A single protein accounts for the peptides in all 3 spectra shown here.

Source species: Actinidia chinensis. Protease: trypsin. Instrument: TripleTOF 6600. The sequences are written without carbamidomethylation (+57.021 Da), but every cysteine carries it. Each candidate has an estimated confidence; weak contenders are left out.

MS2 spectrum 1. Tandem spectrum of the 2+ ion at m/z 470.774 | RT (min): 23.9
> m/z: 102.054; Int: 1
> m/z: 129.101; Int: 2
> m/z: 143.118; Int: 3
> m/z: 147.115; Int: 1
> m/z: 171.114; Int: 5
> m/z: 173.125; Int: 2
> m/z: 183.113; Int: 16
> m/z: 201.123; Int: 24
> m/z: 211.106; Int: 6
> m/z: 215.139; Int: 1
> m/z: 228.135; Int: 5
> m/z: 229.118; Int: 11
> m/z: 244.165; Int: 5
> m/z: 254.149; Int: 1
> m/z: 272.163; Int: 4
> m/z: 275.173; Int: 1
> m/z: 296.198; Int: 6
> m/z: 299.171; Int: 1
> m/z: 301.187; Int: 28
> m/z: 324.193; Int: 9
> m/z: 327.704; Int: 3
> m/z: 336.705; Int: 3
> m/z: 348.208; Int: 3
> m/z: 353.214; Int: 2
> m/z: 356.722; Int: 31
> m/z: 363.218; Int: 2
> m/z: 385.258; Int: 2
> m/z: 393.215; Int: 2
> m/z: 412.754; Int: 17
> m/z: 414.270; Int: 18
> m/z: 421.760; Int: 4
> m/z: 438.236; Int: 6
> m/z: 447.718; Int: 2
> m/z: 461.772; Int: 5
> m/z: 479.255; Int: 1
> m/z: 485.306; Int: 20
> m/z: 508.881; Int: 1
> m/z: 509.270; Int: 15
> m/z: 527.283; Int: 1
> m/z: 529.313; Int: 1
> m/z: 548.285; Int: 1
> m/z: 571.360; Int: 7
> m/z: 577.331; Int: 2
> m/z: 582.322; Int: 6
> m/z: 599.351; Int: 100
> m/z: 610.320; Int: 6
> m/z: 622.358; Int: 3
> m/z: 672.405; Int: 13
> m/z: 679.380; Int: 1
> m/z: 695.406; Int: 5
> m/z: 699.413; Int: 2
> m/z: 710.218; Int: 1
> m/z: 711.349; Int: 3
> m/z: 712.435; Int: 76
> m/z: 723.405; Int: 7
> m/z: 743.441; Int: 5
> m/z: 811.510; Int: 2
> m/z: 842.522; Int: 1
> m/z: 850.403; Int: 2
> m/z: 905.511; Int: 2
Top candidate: EVINALGPK
Estimated probability: 99%
Other possibilities: nothing close
Peaks accounted for: 147.115: y1, 244.165: y2, 301.187: y3, 414.270: y4, 485.306: y5, 599.351: y6, 712.435: y7, 356.722: y7^2+, 811.510: y8, 229.118: b2, 527.283: b5, 129.101: y1-H2O, 582.322: y6-NH3, 695.406: y7-NH3, 348.208: y7-NH3^2+, 211.106: b2-H2O, 324.193: b3-H2O, 438.236: b4-H2O, 509.270: b5-H2O, 622.358: b6-H2O, 679.380: b7-H2O, 102.054: a1, 201.123: a2, 461.772: precursor-H2O^2+, 143.118: internal-LG-CO, 171.114: internal-LG, 228.135: internal-IN, 299.171: internal-INA

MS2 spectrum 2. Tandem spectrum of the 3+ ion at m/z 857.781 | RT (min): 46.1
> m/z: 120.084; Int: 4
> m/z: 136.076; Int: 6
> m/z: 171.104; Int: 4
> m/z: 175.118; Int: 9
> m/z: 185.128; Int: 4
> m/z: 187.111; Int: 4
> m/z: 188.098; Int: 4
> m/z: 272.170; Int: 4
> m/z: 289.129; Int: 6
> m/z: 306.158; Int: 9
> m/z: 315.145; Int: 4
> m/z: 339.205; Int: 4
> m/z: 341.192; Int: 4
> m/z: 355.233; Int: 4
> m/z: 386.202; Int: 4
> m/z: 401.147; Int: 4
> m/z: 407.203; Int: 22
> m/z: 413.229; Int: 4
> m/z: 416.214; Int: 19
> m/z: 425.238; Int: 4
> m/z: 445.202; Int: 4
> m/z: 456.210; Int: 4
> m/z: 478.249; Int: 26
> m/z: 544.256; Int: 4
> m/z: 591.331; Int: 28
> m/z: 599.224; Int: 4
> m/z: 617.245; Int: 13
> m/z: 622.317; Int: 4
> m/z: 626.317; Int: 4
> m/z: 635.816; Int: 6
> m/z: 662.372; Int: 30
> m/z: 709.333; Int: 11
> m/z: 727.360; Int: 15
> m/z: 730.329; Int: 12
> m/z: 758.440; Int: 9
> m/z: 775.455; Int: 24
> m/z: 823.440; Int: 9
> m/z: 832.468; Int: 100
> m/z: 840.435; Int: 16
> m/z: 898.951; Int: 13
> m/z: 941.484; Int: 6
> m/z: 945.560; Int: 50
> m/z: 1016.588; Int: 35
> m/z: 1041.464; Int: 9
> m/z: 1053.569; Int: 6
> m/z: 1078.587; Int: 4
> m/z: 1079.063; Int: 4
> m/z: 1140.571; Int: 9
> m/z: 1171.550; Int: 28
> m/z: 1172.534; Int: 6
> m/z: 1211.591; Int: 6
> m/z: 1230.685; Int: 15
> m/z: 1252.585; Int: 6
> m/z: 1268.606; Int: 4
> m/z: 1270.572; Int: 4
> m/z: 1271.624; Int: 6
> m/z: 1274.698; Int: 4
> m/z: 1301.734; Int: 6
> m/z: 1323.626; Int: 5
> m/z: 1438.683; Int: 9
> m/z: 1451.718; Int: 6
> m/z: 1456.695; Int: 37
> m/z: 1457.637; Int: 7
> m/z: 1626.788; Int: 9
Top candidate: VTNTPDVLTDDVADVAIGLALATMR
Estimated probability: 99%
Other possibilities: nothing close
Peaks accounted for: 175.118: y1, 306.158: y2, 407.203: y3, 478.249: y4, 591.331: y5, 662.372: y6, 775.455: y7, 832.468: y8, 945.560: y9, 1016.588: y10, 1230.685: y12, 1301.734: y13, 1078.587: y21^2+, 416.214: b4, 727.360: b7, 840.435: b8, 941.484: b9, 1171.550: b11, 1456.695: b14, 1626.788: b16, 289.129: y2-NH3, 1252.585: b12-H2O, 1323.626: b13-H2O, 1438.683: b14-H2O, 185.128: internal-AI, 355.233: internal-AIGL, 425.238: internal-PDVL

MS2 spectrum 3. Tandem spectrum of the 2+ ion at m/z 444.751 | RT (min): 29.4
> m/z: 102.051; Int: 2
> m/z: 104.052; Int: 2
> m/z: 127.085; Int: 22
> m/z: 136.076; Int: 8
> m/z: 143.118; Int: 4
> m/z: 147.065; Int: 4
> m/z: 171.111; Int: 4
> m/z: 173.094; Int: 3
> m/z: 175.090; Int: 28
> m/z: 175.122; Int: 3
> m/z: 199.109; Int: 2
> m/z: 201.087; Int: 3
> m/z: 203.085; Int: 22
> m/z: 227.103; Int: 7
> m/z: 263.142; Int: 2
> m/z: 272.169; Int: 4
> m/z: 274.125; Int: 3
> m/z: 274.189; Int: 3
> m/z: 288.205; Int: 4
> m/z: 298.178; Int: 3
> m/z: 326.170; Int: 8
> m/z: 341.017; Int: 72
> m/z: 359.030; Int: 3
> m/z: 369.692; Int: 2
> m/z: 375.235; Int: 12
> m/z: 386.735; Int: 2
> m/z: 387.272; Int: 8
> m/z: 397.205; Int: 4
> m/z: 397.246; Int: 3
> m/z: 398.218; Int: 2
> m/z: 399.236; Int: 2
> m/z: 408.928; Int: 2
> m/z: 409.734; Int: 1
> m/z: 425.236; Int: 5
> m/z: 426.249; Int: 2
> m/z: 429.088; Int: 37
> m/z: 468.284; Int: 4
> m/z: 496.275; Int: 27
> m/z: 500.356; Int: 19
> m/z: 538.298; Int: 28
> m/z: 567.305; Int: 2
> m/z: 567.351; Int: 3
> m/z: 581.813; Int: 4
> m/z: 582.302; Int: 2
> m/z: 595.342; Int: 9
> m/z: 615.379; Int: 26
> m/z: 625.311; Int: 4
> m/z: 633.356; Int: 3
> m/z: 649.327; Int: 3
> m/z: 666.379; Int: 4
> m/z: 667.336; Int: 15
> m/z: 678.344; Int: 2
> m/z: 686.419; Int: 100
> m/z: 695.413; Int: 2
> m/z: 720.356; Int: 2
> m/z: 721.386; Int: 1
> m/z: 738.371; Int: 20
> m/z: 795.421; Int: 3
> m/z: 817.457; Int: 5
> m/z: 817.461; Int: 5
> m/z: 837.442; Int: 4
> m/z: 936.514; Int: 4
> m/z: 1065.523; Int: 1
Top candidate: AMADLVIR
Estimated probability: 99%
Other possibilities: nothing close
Peaks accounted for: 175.122: y1, 288.205: y2, 387.272: y3, 500.356: y4, 615.379: y5, 686.419: y6, 817.461: y7, 203.085: b2, 274.125: b3, 175.090: a2, 104.052: M immonium
Another precursor seems to contribute: VAPEVVAEYTVR (3+), giving 274.189: y2, 375.235: y3, 397.205: b4, 496.275: b5, 538.298: y4, 595.342: b6, 666.379: b7, 795.421: b8, 837.442: y7, 936.514: y8

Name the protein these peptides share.
Hydroxyphenylpyruvate reductase (CEY00_Acc26921, A0A2R6PV11).

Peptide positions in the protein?
VTNTPDVLTDDVADVAIGLALATMR (93-117), EVINALGPK (216-224), AMADLVIR (290-297).

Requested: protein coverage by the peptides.
13%, that is 42 of 313 residues.